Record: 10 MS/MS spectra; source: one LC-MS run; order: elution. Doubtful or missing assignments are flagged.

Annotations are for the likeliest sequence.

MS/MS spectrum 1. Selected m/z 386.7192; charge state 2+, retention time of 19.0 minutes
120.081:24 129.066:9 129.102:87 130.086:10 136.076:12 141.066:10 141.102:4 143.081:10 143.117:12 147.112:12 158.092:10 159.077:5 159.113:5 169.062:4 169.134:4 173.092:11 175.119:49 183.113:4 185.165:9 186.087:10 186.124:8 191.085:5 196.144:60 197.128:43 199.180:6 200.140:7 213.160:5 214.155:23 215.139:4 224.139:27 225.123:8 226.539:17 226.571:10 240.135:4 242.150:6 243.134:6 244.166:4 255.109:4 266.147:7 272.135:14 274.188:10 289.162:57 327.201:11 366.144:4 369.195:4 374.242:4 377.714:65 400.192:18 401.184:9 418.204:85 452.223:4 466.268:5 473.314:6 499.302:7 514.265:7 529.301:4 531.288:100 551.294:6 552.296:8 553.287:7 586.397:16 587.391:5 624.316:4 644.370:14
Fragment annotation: none
Best candidate: not identified
Precursor neutral mass: 771.424 Da

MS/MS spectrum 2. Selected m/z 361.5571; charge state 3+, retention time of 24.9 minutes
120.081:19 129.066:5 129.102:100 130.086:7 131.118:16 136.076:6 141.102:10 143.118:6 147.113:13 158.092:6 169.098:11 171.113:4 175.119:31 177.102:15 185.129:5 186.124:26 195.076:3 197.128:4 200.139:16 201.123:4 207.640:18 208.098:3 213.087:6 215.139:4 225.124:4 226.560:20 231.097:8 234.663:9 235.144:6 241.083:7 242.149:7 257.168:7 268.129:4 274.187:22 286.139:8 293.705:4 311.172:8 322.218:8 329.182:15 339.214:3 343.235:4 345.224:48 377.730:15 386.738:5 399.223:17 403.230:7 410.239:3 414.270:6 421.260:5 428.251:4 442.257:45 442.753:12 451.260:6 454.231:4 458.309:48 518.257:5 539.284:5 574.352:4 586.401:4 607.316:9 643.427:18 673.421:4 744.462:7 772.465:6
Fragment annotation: y1 +K = 147.113; y5 = 574.352; y6 +V = 673.421; y7 +A = 744.462; y8(2+) +P = 421.260; b2 +LQ = 242.149; b4 +PA = 410.239; y1-18 = 129.102; y1-17 = 130.086; b2-17 = 225.124
Best candidate: LQPAVDAIKK
Est. probability: 0.85
Not ruled out: other (0.15)
Precursor mass error: -0.1 ppm | Intensity explained: 20% | Bonds covered: 5 of 9 | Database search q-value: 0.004 | From protein: Membrane protein insertase YidC (yidC, H9UCU1) | Residues: 282-291 | Precursor neutral mass: 1081.649 Da

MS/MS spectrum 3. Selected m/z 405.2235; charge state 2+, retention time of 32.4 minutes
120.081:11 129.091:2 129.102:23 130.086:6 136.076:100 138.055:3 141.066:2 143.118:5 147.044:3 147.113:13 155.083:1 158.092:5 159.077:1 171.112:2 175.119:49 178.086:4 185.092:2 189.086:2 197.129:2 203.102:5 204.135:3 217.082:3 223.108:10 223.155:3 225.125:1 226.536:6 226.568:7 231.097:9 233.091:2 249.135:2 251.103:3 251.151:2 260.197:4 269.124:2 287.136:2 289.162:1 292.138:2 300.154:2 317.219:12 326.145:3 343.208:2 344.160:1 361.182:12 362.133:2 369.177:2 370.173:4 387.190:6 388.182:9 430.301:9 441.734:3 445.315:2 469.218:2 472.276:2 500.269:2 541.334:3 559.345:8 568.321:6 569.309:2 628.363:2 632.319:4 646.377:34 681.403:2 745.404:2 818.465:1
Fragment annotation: y1 +K = 147.113; y2 +L = 260.197; y3 +G = 317.219; y4 +I = 430.301; y5 +E = 559.345; y6 +S = 646.377; b2 +YS = 251.103; y1-18 = 129.102; y1-17 = 130.086; y5-18 = 541.334; y6-18 = 628.363; b2-18 = 233.091; b3-18 = 362.133; a2 = 223.108; int IG-28 = 143.118; int IG = 171.112; int SE-28 = 189.086; int SE = 217.082; int EIG = 300.154; int SEIG = 387.190; imm. Y = 136.076
Best candidate: YSEIGLK
Est. probability: 0.95
Precursor mass error: -0.8 ppm | Intensity explained: 57% | Bonds covered: 6 of 6 | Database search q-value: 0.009 | From protein: Probable tRNA sulfurtransferase (thiI, H9UAT2) | Residues: 9-15 | Precursor neutral mass: 808.432 Da

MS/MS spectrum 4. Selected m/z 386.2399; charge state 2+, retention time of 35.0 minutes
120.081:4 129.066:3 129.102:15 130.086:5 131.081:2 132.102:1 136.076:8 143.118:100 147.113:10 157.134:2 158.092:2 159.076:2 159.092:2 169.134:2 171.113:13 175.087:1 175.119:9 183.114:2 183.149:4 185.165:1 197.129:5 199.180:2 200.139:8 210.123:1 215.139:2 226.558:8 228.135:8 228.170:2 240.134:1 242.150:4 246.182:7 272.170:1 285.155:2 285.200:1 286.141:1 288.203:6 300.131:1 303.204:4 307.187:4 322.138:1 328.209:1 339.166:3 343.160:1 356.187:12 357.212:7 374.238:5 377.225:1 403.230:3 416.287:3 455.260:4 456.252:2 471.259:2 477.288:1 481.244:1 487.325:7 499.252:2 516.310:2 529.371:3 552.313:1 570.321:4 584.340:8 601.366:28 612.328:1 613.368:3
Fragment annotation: y1 +K = 147.113; y2 +V = 246.182; y3 +Q = 374.238; y4 +L = 487.325; y5 +N = 601.366; b2 +GI = 171.113; b3 +N = 285.155; y1-18 = 129.102; y1-17 = 130.086; y2-18 = 228.170; y3-17 = 357.212; y5-17 = 584.340; a2 = 143.118; int IN-28 = 200.139; int IN = 228.135; int LQ = 242.150; int NLQV = 455.260
Best candidate: GINLQVK
Est. probability: 0.75
Not ruled out: other (0.25)
Precursor neutral mass: 770.465 Da

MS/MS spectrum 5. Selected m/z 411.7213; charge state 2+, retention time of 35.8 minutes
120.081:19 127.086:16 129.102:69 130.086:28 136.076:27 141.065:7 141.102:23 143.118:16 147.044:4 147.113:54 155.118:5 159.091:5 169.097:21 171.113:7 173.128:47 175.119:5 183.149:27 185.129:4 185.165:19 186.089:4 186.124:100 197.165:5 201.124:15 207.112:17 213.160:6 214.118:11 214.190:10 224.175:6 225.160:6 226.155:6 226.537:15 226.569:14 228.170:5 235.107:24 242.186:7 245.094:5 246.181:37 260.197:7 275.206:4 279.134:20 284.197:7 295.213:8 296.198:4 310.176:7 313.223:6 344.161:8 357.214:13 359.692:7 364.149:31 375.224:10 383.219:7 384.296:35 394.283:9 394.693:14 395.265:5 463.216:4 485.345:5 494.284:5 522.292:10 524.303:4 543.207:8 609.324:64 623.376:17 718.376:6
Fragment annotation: y1 +K = 147.113; y2 +V = 246.181; y3 +E = 375.224; y4 +F = 522.292; y5 +S = 609.324; b2 +NV = 214.118; y1-18 = 129.102; y1-17 = 130.086; y2-18 = 228.170; y3-18 = 357.214; a2 = 186.124; int SFE = 364.149; int VSFE = 463.216; imm. F = 120.081
Best candidate: NVSFEVK
Est. probability: 0.85
Not ruled out: other (0.15)
Precursor mass error: -0.3 ppm | Intensity explained: 45% | Bonds covered: 5 of 6 | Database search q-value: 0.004 | From protein: ATPase component of various ABC-type transport systems with duplicated ATPase domain (Ferpe_0405, H9UAK2) | Residues: 38-44 | Precursor neutral mass: 821.428 Da

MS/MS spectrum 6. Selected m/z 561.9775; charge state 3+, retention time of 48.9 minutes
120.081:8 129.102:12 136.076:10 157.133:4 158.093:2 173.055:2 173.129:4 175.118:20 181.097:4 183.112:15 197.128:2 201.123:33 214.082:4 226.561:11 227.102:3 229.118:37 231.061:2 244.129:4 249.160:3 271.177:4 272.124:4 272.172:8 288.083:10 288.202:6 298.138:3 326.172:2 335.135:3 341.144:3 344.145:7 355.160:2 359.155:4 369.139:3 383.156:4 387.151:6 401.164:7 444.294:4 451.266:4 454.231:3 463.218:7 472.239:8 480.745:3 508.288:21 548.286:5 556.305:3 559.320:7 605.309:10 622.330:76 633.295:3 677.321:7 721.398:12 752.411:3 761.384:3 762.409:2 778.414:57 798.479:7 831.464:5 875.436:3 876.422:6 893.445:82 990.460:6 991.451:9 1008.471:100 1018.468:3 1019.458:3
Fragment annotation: y1 +R = 175.118; y2 +L = 288.202; y4 +VG = 444.294; y5 +D = 559.320; y8 +GSK = 831.464; b6 = 752.411; y1-17 = 158.093; y2-17 = 271.177; b8-17 = 893.445; prec-17(3+) = 556.305; int DVG = 272.124; imm. F = 120.081
Best candidate: TRFISFTGSKDVGLR
Est. probability: 0.85
Not ruled out: other (0.15)
Precursor mass error: +0.2 ppm | Intensity explained: 21% | Bonds covered: 6 of 14 | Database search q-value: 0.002 | From protein: L-glutamate gamma-semialdehyde dehydrogenase (Ferpe_1995, H9UEV0) | Residues: 259-273 | Precursor neutral mass: 1682.911 Da

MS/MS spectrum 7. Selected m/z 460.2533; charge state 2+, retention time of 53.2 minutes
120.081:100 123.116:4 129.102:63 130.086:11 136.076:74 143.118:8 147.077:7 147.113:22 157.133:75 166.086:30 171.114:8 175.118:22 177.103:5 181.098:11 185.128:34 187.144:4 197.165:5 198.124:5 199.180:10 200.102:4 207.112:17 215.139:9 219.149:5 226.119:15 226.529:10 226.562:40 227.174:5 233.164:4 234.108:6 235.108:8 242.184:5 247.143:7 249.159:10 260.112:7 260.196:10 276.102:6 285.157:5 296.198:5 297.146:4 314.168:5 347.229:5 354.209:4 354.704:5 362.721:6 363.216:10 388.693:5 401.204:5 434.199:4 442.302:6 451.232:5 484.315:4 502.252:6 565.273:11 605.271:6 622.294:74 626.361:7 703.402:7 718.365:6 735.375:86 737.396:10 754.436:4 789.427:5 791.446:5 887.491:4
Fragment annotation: y1 +R = 175.118; y3 +FE = 451.232; y4 +N = 565.273; y5 +G = 622.294; y6 +L = 735.375; b2 +AL = 185.128; y3-17 = 434.199; y5-17 = 605.271; a2 = 157.133; int LG-28 = 143.118; int LG = 171.114; int LL-28 = 199.180; int LL = 227.174; int LGN = 285.157; imm. F = 120.081
Best candidate: ALLGNFER
Est. probability: 0.85
Not ruled out: other (0.15)
Precursor mass error: -0.3 ppm | Intensity explained: 46% | Bonds covered: 5 of 7 | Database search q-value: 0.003 | From protein: Ribonuclease P protein component (rnpA, H9UCT9) | Residues: 113-120 | Precursor neutral mass: 918.492 Da

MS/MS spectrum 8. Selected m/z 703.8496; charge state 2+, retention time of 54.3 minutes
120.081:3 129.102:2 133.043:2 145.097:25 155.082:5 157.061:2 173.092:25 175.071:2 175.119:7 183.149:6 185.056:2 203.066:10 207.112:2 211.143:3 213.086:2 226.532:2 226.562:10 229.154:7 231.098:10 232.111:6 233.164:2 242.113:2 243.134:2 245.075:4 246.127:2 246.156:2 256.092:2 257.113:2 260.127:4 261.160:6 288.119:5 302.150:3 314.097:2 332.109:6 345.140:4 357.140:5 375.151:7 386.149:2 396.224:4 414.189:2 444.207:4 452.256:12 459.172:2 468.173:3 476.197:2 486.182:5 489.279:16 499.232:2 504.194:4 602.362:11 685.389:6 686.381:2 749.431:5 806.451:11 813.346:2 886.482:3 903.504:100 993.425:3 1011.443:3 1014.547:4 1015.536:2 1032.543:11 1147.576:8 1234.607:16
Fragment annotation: none
Best candidate: no reliable match
Precursor neutral mass: 1405.685 Da

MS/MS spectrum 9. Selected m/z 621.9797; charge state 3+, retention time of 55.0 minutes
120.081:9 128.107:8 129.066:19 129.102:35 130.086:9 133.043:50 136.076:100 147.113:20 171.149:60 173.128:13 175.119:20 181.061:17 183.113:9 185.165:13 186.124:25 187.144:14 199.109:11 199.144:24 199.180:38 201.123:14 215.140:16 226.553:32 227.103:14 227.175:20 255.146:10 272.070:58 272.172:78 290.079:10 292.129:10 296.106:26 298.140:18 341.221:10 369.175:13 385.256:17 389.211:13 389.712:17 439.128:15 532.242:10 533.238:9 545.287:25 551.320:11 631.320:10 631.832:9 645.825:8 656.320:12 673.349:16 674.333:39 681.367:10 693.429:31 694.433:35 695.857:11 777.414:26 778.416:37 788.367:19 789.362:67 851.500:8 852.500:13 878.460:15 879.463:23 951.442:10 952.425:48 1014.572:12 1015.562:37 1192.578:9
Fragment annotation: none
Best candidate: not identified
Precursor neutral mass: 1862.917 Da

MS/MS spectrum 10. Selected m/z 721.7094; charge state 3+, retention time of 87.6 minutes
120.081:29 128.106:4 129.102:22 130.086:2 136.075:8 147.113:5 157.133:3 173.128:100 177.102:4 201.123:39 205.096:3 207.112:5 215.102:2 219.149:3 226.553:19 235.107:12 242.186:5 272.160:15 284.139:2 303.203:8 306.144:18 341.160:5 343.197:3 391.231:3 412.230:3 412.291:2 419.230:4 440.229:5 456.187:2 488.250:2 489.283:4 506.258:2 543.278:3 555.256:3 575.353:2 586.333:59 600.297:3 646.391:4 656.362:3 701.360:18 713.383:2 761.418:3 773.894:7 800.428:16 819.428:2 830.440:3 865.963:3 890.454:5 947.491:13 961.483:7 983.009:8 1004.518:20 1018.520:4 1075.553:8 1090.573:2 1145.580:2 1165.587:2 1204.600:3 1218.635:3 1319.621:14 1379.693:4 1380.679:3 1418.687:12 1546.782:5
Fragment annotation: none
Best candidate: none found
Precursor neutral mass: 2162.106 Da
A peptide near this m/z would explain some peaks: SIAYAIKVDEAGFVDPWGVK, charge 3, m/z 722.38; its peaks: y1 = 147.113; b2 = 201.123; b3 = 272.160; y3 = 303.203; y4 = 489.283; b5 = 506.258; y5 = 586.333; y6 = 701.360; y7 = 800.428; y9 = 1004.518; y10 = 1075.553; b10 = 1090.573; y11 = 1204.600; b12 = 1218.635; y12 = 1319.621; y13 = 1418.687; y14 = 1546.782

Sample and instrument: In terms of species, the sample is from Fervidobacterium pennivorans DSM 9078. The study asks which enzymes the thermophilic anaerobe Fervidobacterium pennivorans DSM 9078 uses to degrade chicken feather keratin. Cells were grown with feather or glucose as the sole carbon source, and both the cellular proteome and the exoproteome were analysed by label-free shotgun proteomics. Conditions of this sample: strain: DSM 9078; genome: CP003260. Protein cleavage by trypsin. Recorded on Orbitrap Exploris 480.